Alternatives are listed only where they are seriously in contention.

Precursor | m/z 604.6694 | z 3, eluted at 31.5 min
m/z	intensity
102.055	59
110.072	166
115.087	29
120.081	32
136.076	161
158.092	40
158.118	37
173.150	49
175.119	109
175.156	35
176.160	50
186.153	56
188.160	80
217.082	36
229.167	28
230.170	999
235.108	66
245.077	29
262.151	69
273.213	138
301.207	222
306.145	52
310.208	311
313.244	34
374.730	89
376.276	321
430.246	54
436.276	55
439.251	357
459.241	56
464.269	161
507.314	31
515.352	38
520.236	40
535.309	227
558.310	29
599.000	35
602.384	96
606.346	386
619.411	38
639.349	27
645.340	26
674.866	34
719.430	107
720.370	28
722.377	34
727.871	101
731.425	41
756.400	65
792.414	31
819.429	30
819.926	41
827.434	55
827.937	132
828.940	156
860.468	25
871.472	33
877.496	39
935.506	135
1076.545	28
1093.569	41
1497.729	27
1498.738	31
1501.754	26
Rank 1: [+229.1629]-AYAALTDEESRK[+229.1629]
ID confidence: near certain
PTMs: a TMT 6/10/11-plex tag on the N-terminus and a TMT 6/10/11-plex tag on K12; Molecular formula: C73[13C]8H132N18[15N]2O26; Precursor mass error: +1.8 ppm; From protein: Translocation protein SEC63 homolog (Sec63, Q8VHE0); Residues: 148-159; Observed mass: 1810.986 Da; Order not shown by the fragments: T6-D7, S10-R11
Ion assignments:
Imm-E 102.06
Imm-Y 136.08
internal TD 217.08
intact tag 230.17
internal YA 235.11
internal DE 245.08
a1+ 273.21
b1+ 301.21
internal YAA 306.15
y3++ 310.21
y4++ 374.73
y1+ 376.28
y5-H2O++ 430.25
a2+ 436.28
y5++ 439.25
b2+ 464.27
a3+ 507.31
y2-NH3+ 515.35
b3+ 535.31
y3-NH3+ 602.38
b4+ 606.35
y3+ 619.41
y9++ 639.35
y10++ 674.87
b5+ 719.43
y4-NH3+ 731.43
y11++ 756.40
y5-NH3+ 860.47
y5+ 877.50
b7+ 935.51
y7-NH3+ 1076.55
y7+ 1093.57

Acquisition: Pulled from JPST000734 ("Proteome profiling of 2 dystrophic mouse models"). In terms of species, the sample is from Mus musculus. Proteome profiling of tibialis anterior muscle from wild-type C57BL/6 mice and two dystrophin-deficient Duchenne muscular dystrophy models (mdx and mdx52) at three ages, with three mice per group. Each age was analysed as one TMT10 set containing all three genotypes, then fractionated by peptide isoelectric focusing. Experimental condition: strain: C57BL/6 background; material: tibialis anterior muscle; health: mixed: healthy and Duchenne muscular dystrophy models; time: 16 weeks of age; multiplexed genotypes: wild type, mdx, mdx52 (3 mice each); fraction: IEF fraction 64. Digestion enzyme: trypsin. The instrument in this experiment was Q Exactive; ions were fragmented by HCD.